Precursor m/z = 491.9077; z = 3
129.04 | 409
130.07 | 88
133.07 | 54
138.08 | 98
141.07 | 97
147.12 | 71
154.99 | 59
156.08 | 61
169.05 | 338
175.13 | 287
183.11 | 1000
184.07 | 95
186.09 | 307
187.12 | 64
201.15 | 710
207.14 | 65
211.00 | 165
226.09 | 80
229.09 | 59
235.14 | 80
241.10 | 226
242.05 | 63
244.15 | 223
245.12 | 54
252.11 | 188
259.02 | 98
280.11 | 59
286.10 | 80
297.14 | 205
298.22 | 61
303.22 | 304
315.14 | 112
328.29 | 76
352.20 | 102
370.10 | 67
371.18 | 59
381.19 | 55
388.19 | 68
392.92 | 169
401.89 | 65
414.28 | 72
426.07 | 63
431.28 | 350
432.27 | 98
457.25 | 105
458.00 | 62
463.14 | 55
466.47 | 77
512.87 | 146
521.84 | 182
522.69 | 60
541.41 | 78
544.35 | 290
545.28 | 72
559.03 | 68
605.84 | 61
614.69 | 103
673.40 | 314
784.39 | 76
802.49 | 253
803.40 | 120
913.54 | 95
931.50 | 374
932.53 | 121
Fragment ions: 175.13 [y1], 303.22 [y2], 431.28 [y3], 544.35 [y4], 673.40 [y5], 802.49 [y6], 401.89 [y6^2], 931.50 [y7], 466.47 [y7^2], 559.03 [y9^2], 229.09 [b2], 414.28 [y3-NH3], 201.15 [a2], 432.27 [y3 M+1], 545.28 [y4 M+1], 803.40 [y6 M+1], 932.53 [y7 M+1]
Peptide: EVEGQEEELKQR (strong, 90%)
Modifications: none
Elemental formula: C60H100N18O25
Theoretical neutral mass: 1472.7107 Da
Intensity explained: 37%
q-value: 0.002
Observed mass: 1472.701 Da
Order taken from the database: E1-V2, G4-Q5

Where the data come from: The sample is from Rattus norvegicus. Sample details: material: cortical neuron lysate; time: 7 days in vitro; extract: GST-14-3-3 epsilon pull-down. Proteolysis was carried out with trypsin. The data come from Orbitrap Fusion. The fragment scans are low resolution (about ±0.5 m/z).